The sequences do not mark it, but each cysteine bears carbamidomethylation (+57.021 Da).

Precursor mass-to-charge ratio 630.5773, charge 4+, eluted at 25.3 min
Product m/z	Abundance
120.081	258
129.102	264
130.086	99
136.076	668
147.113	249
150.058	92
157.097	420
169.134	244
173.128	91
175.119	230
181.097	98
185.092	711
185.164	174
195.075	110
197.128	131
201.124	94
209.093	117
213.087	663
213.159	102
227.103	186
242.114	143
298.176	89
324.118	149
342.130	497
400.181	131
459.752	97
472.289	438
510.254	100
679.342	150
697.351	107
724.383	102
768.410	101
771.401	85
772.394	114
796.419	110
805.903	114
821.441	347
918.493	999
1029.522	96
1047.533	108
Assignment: SPGSAPVTVIYYNDKRPSDIPSR (90%)
Elemental formula: C111H175N31O36
Calculated mass: 2518.2816 Da
Mass error: -0.6 ppm
Bond coverage: 9 of 22
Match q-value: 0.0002
Source protein: Ig-like domain-containing protein (A0A8V0ZVP0)
Position in protein: 59-81
Protein's organism: Gallus gallus
Residues whose order the peaks leave open: S1-P2, S4-A5, P6-T8, Y11-R16, P17-D19, I20-S22
Peak labels: {"imm(Y)": 136.076, "a2": 157.097, "y1": 175.119, "b2": 185.092, "b3": 242.114, "int(PVT)": 298.176, "b5": 400.181, "y4": 472.289, "int(PSDIP)": 510.254, "b8-H2O": 679.342, "b8": 697.351, "y7": 771.401, "b9": 796.419, "y13 2+": 805.903}
Apparently also in the isolation window: DPEPPSIDYVK/2 at m/z 630.31, with y1 147.113, b2 213.087, b3 342.130, y6 724.383, y7 821.441, y8 918.493, y9 1047.533

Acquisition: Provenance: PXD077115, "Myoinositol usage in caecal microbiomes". The sample was prepared from Gallus gallus. The sample: material: enrichment culture cell pellet from caecal digesta; treatment: 13C-labelled myo-inositol, 1 mM; dose: 1 mM; time: 8 hour incubation; medium: anaerobic minimal medium, 39 °C. Protein digestion was performed with trypsin. Mass spectrometer Q Exactive HF, fragmentation HCD.